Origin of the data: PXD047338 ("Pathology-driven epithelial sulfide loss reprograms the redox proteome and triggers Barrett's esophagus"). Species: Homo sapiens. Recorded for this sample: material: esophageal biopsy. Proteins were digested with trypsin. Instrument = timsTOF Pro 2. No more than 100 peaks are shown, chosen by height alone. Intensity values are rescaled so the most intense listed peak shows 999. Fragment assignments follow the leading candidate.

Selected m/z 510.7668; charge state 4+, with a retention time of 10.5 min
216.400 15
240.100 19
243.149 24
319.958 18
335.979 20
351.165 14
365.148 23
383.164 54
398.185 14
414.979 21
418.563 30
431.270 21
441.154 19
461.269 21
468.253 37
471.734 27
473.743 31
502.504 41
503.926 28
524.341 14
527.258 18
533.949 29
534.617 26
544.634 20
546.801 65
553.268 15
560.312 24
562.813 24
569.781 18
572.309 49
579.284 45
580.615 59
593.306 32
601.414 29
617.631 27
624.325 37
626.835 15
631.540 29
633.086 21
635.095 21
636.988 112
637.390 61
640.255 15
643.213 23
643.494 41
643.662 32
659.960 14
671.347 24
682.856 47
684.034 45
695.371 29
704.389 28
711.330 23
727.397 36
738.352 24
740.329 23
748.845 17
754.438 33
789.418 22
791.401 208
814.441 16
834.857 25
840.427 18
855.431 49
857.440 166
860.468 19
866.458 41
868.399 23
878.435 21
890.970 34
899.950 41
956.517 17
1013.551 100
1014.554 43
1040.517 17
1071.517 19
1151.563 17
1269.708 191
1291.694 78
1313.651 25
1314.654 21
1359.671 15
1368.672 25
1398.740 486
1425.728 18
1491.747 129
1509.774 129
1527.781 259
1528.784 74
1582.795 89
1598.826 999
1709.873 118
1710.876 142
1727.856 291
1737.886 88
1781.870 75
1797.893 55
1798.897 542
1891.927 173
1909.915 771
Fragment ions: {"431.270": "y3 +QKR", "560.312": "y4 +E", "857.440": "y7 +PAE", "1013.551": "y8 +R", "1269.708": "y10 +QK", "1398.740": "y11 +E", "1527.781": "y12 +E", "1598.826": "y13 +A", "1727.856": "y14 +E", "1798.897": "y15 +A", "899.950": "y15^2", "671.347": "y5-H2O", "840.427": "y7-NH3", "562.813": "y9-NH3^2", "626.835": "y10-NH3^2", "1509.774": "y12-H2O", "791.401": "y13-NH3^2", "1709.873": "y14-H2O", "855.431": "y14-H2O^2", "1781.870": "y15-NH3", "1909.915": "y16-NH3", "1014.554": "y8 iso1", "1528.784": "y12 iso1", "1710.876": "y14-H2O iso1"}
Ranked matches: {"LQAEAEEQKRPAEEQKR": "firm, 99%"}
Elemental formula: C84H142N28O31; Error: -0.7 ppm; Share of listed intensity explained: 65%; Bond coverage: 10 of 16; Order not shown by the fragments: L1-Q2, Q8-K9, P11-E13, Q15-R17